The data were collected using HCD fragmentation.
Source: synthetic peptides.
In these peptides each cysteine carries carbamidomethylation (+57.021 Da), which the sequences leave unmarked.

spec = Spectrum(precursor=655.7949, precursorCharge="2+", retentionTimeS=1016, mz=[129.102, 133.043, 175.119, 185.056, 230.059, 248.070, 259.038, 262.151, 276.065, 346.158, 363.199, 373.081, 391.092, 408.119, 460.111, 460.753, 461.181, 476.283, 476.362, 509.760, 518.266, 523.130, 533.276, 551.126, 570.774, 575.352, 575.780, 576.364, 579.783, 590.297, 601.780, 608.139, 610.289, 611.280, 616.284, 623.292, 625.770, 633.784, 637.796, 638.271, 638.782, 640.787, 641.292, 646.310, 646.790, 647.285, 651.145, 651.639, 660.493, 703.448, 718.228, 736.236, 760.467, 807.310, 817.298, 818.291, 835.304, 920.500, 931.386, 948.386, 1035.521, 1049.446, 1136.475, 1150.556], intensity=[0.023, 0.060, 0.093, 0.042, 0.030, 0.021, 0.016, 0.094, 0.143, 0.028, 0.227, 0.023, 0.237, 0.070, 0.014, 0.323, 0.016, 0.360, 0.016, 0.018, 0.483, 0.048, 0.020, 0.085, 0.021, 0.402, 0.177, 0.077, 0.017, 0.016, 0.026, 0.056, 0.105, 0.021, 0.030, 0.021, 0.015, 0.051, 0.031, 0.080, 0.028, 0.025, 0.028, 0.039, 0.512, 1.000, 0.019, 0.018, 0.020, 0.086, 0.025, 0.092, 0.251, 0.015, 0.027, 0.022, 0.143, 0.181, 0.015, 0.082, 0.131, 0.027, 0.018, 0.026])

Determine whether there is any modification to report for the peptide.
No reportable modification.

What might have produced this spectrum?
CDDCGKVLTSR
Confidence: 0.99
Other candidates: none

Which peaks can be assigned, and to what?
647.285 [parent-NH3^2]; 646.790 [parent-H2O^2]; 518.266 [y9^2]; 575.352 [y5]; 476.283 [y4]; 460.753 [y8^2]; 760.467 [y7]; 391.092 [b3]; 363.199 [y3]; 920.500 [y8]; 575.780 [y10^2]; 276.065 [b2]; 835.304 [b7]; 1035.521 [y9]; 262.151 [y2]; 175.119 [y1]; 736.236 [b6]; 703.448 [y6]; 551.126 [b4]; 948.386 [b8]; 133.043 [a1]; 608.139 [b5]; 523.130 [a4]; 1049.446 [b9]; 817.298 [b7-H2O]; 1150.556 [y10]; 718.228 [b6-H2O]; 373.081 [b3-H2O]; 248.070 [a2]; 1136.475 [b10]; 461.181 [internal DCGK]; 807.310 [a7]

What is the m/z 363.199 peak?
That peak, m/z 363.199, is y3: the last 3 residues (TSR), charge 1+.